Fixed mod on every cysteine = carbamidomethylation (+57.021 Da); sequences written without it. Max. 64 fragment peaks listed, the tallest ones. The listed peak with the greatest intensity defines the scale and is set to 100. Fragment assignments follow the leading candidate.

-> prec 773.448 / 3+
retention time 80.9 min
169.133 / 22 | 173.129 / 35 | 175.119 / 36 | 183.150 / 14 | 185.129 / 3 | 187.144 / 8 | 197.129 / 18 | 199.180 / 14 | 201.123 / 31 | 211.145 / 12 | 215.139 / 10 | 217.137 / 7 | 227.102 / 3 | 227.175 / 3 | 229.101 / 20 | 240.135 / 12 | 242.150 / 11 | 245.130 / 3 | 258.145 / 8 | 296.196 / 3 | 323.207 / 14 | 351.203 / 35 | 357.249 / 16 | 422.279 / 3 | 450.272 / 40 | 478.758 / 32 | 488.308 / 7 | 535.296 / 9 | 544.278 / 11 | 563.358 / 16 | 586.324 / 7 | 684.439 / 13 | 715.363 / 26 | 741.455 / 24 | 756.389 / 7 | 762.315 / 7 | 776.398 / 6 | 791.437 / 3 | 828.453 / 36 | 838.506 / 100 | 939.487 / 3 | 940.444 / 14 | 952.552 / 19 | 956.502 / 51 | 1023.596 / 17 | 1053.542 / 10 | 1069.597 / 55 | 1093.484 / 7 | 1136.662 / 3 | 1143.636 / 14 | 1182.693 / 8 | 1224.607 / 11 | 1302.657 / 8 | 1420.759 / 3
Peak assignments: 488.308 -> y4; 684.439 -> y6; 741.455 -> y7; 838.506 -> y8; 952.552 -> y9; 1023.596 -> y10; 1136.662 -> y11; 201.123 -> b2; 586.324 -> b5; 715.363 -> b6; 828.453 -> b7; 956.502 -> b8; 478.758 -> b8++; 1069.597 -> b9; 535.296 -> b9++; 1182.693 -> b10; 258.145 -> y2-H2O; 939.487 -> b8-NH3; 173.129 -> a2; 169.133 -> int(PV-CO); 185.129 -> int(LA); 197.129 -> int(PV); 199.180 -> int(LI-CO); 227.175 -> int(LI); 242.150 -> int(IQ); 296.196 -> int(PVV); 351.203 -> int(PGPV); 450.272 -> int(PGPVV); 563.358 -> int(PGPVVI)
Assignment: SLEKQEIQLILANPGPVVIEK
Probability: 0.99
Lower-ranked matches: none close
Matched intensity: 71% | Cleavages seen: 13 of 20 | Precursor neutral mass: 2317.322 Da

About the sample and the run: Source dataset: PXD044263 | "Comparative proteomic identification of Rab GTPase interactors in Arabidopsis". The specimen is from Arabidopsis thaliana. Conditions of this sample: strain: Col-0; material: roots; treatment: naphthyl acetic acid; dose: 5 µM; time: 3 days after treatment (17 days growth); medium: 0.3x Murashige and Skoog, 1% sucrose, liquid; extract: anti-GFP co-immunoprecipitation of crosslinked microsomes. Proteins were subjected to digestion with trypsin. Data were collected on Q Exactive.